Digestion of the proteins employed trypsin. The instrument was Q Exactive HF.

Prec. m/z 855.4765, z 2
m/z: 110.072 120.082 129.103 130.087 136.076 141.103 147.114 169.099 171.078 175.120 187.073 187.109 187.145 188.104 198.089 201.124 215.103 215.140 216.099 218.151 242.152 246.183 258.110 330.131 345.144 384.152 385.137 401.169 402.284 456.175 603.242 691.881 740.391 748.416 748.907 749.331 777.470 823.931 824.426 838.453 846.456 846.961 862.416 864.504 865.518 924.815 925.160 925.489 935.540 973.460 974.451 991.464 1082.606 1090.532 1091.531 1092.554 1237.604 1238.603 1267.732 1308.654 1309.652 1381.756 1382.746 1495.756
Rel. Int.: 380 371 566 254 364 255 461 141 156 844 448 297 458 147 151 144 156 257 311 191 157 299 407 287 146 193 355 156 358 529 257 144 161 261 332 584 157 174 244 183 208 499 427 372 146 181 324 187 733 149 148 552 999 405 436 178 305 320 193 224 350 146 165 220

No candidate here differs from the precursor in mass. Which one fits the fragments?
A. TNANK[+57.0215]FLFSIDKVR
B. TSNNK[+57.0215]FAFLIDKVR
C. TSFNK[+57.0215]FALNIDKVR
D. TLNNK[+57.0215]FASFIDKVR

Selected: D, TLNNK[+57.0215]FASFIDKVR. b and y ions matched: 6 for A, 3 for B, 3 for C and 12 for D.

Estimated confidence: strong
Peak assignments: 175.120 [y1 +R] | 402.284 [y3 +KV] | 777.470 [y6 +FID] | 864.504 [y7 +S] | 935.540 [y8 +A] | 1082.606 [y9 +F] | 1267.732 [y10 +K[+57.0215]] | 1381.756 [y11 +N] | 748.416 [y12++ +N] | 215.140 [b2 +TL] | 846.456 [b7] | 1308.654 [b11] | 187.145 [a2] | 846.961 [precursor-NH3++] | 120.082 [immonium F] | 1309.652 [b11 iso1]